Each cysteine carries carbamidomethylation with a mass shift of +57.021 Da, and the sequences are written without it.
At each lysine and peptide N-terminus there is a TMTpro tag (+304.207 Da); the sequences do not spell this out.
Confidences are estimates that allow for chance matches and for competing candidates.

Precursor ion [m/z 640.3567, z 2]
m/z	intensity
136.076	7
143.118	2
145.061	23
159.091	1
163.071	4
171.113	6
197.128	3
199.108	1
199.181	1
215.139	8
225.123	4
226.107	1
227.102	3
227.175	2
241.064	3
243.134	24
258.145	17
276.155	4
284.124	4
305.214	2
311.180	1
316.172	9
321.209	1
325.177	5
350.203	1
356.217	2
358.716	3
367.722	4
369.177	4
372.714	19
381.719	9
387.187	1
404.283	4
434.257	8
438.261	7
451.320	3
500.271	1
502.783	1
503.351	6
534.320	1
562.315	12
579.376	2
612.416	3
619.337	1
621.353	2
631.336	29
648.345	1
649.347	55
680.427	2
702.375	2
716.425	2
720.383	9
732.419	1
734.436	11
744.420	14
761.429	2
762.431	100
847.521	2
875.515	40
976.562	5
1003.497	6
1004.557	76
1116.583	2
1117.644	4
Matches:
1. EQSILELGS, 99%
Mods: only the fixed ones | Elemental formula: C49[13C]7H95N11[15N]2O20 | Source protein: 26S proteasome non-ATPase regulatory subunit 11 (Psmd11, Q8BG32) | Species: Mus musculus | Precursor neutral mass: 1278.699 Da | Peptide ends: one end was not made by the enzyme
Ion assignments: 143.118: internal LG-CO, 145.061: y2-H2O, 163.071: y2, 171.113: internal LG, 199.181: internal IL-CO, 215.139: internal LE-CO, 225.123: internal LE-H2O, 227.175: internal IL, 243.134: internal LE, 258.145: y3-H2O, 276.155: y3, 305.214: intact tag, 356.217: internal ILE, 387.187: y4-H2O, 434.257: b1, 500.271: y5-H2O, 534.320: a2, 562.315: b2, 621.353: a3, 631.336: b3-H2O, 649.347: b3, 734.436: a4, 744.420: b4-H2O, 762.431: b4, 847.521: a5, 875.515: b5, 976.562: a6, 1004.557: b6, 1117.644: b7

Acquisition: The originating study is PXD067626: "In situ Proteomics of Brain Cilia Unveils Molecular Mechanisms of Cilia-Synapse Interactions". Material from Mus musculus was analysed. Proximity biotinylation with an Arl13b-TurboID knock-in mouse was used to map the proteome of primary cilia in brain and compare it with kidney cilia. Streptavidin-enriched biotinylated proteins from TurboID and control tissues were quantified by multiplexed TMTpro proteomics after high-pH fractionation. Recorded for this sample: extract: streptavidin-enriched biotinylated proteins; fraction: fraction 2. The protease here was trypsin. Ions fragmented via HCD.